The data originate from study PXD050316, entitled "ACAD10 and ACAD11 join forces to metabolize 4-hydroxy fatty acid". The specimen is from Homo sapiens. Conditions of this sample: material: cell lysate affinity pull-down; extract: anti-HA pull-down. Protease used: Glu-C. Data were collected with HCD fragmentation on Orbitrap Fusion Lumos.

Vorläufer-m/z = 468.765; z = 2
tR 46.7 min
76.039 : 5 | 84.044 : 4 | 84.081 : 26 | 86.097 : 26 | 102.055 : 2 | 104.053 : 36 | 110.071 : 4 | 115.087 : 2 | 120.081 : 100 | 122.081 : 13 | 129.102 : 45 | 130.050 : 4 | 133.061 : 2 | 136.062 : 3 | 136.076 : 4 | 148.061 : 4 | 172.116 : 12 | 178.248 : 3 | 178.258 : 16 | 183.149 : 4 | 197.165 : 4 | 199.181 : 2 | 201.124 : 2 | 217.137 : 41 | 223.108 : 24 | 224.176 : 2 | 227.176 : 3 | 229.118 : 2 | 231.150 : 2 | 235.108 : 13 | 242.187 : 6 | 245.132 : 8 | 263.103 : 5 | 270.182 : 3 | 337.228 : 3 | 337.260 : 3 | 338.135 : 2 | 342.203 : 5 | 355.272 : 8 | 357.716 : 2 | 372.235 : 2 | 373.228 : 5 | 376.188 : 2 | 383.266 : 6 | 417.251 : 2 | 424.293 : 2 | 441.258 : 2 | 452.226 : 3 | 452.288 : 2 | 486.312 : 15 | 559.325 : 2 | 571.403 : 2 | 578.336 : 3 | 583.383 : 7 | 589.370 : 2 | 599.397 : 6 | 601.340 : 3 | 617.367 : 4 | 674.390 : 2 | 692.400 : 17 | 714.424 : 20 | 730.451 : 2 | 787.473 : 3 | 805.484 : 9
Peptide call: MLKLLDFG
Confidence: 99%
Other contenders: n/a
Theoretical neutral mass: 935.5150 Da; Cleavages seen: 7 of 7; Order not shown by the fragments: none
Marked peaks: y1 (76.039), y2 (223.108), y3 (338.135), y6 (692.400), y7 (805.484), b2 (245.132), b3 (373.228), b4 (486.312), b5 (599.397), b6 (714.424), b6++ (357.716), y6-H2O (674.390), y7-H2O (787.473), a2 (217.137), a5 (571.403), LL-CO internal (199.181), LD-CO internal (201.124), LL internal (227.176), LD internal (229.118), DF-CO internal (235.108), LK internal (242.187), DF internal (263.103), LLD internal (342.203), LKL internal (355.272), LDF internal (376.188), imm. K-NH3 (84.081), imm. L/I (86.097), imm. M (104.053), imm. F (120.081)